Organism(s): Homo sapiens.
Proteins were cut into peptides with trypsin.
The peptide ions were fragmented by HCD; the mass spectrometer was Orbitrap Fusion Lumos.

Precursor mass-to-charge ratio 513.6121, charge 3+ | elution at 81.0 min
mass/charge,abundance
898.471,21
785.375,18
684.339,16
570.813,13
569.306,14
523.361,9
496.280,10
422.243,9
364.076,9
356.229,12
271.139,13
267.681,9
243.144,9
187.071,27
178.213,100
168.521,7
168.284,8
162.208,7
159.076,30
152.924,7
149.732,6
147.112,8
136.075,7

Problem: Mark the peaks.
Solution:
147.112  y1
159.076  a2
187.071  b2
356.229  internal LK(gg)
422.243  y4
569.306  y5
570.813  y9++
684.339  y6
785.375  y7
898.471  y8

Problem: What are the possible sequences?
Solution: {"DAVLK(gg)LTDFGFAK": "confident"}

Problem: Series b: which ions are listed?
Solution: b2.

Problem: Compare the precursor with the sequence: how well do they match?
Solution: By calculation the m/z is 513.6120, which means an error of +0.3 ppm.

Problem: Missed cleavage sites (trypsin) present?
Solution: Missed cleavages: none.